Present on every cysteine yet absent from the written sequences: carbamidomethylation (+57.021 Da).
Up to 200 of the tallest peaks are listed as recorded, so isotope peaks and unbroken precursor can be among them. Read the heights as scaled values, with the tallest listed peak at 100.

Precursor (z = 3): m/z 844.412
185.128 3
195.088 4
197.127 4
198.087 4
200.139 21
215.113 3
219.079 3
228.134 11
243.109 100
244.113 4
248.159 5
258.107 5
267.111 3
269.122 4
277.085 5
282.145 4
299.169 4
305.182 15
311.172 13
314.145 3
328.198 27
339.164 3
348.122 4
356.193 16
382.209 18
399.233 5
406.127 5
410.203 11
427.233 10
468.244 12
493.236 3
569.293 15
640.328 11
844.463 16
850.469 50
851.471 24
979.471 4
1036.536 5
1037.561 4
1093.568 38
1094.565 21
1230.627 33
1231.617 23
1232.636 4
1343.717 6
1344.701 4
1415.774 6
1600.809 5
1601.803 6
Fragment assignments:
y2 +TK	248.159
y3 +G	305.182
y4 +Y	468.244
y5 +T	569.293
y6 +A	640.328
y8 +PL	850.469
y9 +W	1036.536
y10 +G	1093.568
y11 +H	1230.627
y12 +I	1343.717
y15 +DAA	1600.809
b3 +GAN	243.109
b4 +L	356.193
b5 +A	427.233
b4-NH3	339.164
b5-NH3	410.203
a3	215.113
a4	328.198
a5	399.233
int LA	185.128
int HG	195.088
int NL-CO	200.139
int AM[+15.9949]	219.079
int NL	228.134
int DAA	258.107
int M[+15.9949]E	277.085
int ANL	299.169
int AM[+15.9949]E	348.122
int M[+15.9949]EE	406.127
b3 isotope	244.113
y8 isotope	851.471
y10 isotope	1094.565
y15 isotope	1601.803
Proposed peptide: GANLAM[+15.9949]EEVDAAIHGWPLATYGTK (almost certain)
Elemental formula: C112H171N29O36S
Theoretical neutral mass: 2530.2162 Da
Explained intensity: 81%
Cleavages seen: 14 of 23
Observed mass: 2530.214 Da
Residues whose order the peaks leave open: G1-N3, M6-V9, D10-A12, P17-L18, T23-K24

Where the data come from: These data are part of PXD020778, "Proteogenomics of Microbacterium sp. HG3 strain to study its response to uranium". The sample under study is from Microbacterium sp. The sample: strain: HG3. Digestion was done with trypsin. The mass spectrometer used for acquisition was Q Exactive HF.